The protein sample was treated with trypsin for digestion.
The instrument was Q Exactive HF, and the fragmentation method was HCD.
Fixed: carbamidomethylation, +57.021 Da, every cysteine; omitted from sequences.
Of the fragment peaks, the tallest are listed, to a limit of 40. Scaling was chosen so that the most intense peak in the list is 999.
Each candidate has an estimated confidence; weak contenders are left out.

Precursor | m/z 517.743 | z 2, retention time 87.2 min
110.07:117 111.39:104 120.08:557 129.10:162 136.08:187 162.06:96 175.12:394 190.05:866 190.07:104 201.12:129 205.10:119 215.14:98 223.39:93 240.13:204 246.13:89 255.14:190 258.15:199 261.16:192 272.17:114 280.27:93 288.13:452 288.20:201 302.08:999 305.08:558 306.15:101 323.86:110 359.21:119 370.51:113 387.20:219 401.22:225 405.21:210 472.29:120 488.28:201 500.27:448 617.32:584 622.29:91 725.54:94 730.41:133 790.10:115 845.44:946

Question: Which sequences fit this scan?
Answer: [+42.0106]-M[+15.9949]DLEAEIR (very high, 99%)

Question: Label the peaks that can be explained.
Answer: 845.44 y7+ | 190.05 b1+ | 617.32 y5+ | 305.08 b2+ | 175.12 y1+ | 288.20 y2+ | 488.28 y4+ | 730.41 y6+ | 162.06 a1+

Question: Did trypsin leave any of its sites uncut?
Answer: None were missed.

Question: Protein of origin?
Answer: T10F20.8 protein (At1g18070, Q9LMS7), residues 1 to 8; the same sequence is also encoded elsewhere (other genes: 2).

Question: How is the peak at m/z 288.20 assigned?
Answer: The signal at m/z 288.20 is annotated y2+: the last 2 residues (IR), charge 1+.